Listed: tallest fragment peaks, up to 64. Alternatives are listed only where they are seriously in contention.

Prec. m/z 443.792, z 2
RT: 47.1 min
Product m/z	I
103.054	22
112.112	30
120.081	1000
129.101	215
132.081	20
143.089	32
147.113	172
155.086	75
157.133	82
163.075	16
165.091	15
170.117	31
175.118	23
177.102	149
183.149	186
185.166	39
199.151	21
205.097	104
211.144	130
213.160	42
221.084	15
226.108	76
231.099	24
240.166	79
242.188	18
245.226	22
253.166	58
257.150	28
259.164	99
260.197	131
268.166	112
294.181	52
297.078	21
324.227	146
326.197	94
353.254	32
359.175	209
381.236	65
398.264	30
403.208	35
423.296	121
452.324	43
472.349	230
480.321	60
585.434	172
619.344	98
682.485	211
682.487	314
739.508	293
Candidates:
1) FGPILVLK	50%
2) FGPIIVLK	50%
Precursor neutral mass: 885.569 Da
Interpreted peaks for the leading candidate:
120.081: imm. F
129.101: y1-H2O
147.113: y1
177.102: a2
183.149: int(PI-CO)
185.166: int(LV-CO)
205.097: b2
211.144: int(PI)
213.160: int(LV)
242.188: y2-H2O
260.197: y2
268.166: int(GPI)
324.227: int(PIL)
423.296: int(PILV)
472.349: y4
585.434: y5
682.487: y6
739.508: y7

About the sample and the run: Protease for the digest: trypsin.